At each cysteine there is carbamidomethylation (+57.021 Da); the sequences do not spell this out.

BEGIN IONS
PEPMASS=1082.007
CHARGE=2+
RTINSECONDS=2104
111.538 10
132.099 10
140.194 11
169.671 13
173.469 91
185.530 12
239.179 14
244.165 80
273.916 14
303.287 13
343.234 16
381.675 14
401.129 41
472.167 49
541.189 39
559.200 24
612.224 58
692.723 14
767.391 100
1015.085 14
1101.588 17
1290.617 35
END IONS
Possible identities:
1) [Gln->pyro-Glu]-QSSDASAPFSTSADKEEVVPK (fairly confident)
Intensity explained: 61%
Source protein: GYF domain-containing protein (mpd2, B6K087)
Protein's organism: Schizosaccharomyces japonicus
Peak identities:
- y2, 244.165
- y3, 343.234
- b4, 401.129
- b5, 472.167
- b6-H2O, 541.189
- b6, 559.200
- b7-H2O, 612.224
- y14 2+, 767.391
- y10, 1101.588

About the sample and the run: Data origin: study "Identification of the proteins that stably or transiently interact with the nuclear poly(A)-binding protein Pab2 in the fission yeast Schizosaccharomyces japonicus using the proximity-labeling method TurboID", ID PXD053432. Sample from Schizosaccharomyces japonicus. Sample conditions: material: vegetative cells; genotype: Pab2-TurboID fusion; treatment: bait: Pab2-TurboID proximity labeling; extract: streptavidin enrichment of biotinylated proteins. Enzyme: trypsin. How were the spectra acquired? On Orbitrap Fusion, using HCD.